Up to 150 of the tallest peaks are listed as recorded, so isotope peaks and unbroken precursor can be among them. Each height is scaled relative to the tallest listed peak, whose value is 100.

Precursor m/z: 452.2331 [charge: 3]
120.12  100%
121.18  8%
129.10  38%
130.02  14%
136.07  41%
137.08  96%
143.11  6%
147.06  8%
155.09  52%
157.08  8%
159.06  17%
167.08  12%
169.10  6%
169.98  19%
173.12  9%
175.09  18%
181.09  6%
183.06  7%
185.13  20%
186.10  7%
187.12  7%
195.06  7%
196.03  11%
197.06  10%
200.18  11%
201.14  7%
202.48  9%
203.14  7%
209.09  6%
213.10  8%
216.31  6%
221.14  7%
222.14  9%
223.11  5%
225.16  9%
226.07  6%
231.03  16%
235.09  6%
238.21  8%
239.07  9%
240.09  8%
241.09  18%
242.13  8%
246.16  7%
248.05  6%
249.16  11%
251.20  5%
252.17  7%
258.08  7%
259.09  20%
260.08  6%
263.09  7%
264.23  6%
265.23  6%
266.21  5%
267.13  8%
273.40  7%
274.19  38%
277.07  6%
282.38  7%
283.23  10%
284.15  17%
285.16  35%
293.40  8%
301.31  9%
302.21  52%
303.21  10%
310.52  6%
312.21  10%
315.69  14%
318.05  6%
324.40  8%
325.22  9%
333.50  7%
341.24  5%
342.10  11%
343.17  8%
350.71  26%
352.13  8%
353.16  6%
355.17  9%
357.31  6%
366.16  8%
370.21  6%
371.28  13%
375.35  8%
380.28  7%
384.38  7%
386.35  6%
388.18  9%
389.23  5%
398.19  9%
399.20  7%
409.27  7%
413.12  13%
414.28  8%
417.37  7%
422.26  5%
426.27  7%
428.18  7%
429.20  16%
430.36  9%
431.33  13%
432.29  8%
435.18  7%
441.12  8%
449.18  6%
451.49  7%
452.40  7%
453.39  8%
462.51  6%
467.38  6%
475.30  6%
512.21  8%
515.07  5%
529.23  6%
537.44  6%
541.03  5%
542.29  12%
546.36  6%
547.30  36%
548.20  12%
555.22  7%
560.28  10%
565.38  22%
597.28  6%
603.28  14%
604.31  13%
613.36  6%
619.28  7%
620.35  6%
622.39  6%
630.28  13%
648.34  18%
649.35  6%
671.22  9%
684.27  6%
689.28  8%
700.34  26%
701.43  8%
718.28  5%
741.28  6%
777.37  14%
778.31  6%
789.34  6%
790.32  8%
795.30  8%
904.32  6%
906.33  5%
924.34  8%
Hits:
- K[+8.0142]R[+10.0083]FDTEEEFK[+8.0142] | confident
Modified residues: a heavy SILAC label on K1, a heavy SILAC label on R2 and a heavy SILAC label on K10
Chemical formula: C41[13C]18H89N7[15N]8O20
Calculated monoisotopic mass: 1353.6775 Da
Precursor mass error: -0.0 ppm
Protein: Arginine--tRNA ligase, cytoplasmic (RARS1, P54136)
Neutral mass: 1353.677 Da
Order taken from the database: K1-D4
What each peak is:
mz,ion
155.09,y1 +K[+8.0142]
302.21,y2 +F
431.33,y3 +E
560.28,y4 +E
689.28,y5 +E
790.32,y6 +T
565.38,b4
283.23,b4²⁺
398.19,b6²⁺ +TE
924.34,b7 +E
137.08,y1-H2O
284.15,y2-H2O
542.29,y4-H2O
547.30,b4-H2O
285.16,b2-H2O or y2-NH3
120.12,immonium F
548.20,b4-H2O iso1

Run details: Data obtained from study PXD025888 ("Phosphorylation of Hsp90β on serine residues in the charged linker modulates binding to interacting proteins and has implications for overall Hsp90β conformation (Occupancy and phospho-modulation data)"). The sample is from Homo sapiens. The measurements were made on Orbitrap Fusion. Fragment tolerance: 0.5 m/z.